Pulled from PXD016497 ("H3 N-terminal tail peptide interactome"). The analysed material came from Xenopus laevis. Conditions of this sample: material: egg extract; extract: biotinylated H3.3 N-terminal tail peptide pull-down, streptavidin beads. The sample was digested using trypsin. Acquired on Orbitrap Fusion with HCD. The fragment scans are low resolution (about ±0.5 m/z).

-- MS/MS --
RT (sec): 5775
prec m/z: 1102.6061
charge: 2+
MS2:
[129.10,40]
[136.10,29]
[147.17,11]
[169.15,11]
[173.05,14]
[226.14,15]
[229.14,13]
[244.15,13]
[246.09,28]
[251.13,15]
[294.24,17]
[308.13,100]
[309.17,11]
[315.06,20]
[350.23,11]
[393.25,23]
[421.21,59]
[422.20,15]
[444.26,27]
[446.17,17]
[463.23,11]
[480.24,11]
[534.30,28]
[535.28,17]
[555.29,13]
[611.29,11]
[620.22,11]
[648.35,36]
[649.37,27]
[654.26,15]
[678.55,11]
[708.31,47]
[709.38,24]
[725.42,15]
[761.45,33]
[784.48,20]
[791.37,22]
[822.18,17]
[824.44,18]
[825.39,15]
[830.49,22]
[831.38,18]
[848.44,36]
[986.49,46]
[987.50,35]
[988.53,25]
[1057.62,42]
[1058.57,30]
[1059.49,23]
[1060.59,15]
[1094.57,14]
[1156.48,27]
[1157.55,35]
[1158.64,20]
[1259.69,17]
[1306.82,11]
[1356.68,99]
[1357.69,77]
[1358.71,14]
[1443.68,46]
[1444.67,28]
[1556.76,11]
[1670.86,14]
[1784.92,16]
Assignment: VAHILNLSPPLNLNPMWFK
ID confidence: 99%
Calculated monoisotopic mass: 2203.1976 Da; Intensity explained: 51%; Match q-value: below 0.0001; From protein: Hydroxysteroid dehydrogenase-like protein 2 (hsdl2, Q6PAY8); Protein's organism: Xenopus laevis; Order not fixed by the main ion series: V1-H3, P10-N14
Annotation: y1-H2O (129.10); y1 (147.17); y2 (294.24); b3 (308.13); a4 (393.25); b4 (421.21); b4 iso1 (422.20); y3-NH3 (463.23); y3 (480.24); b5 (534.30); y4 (611.29); b6 (648.35); y5 (708.31); y5 iso1 (709.38); b7 (761.45); b8-H2O (830.49); b8 (848.44); precursor-NH3²⁺ (1094.57); y10 (1259.69); y11 (1356.68); y11 iso1 (1357.69); y12 (1443.68); y12 iso1 (1444.67); y13 (1556.76); y14 (1670.86)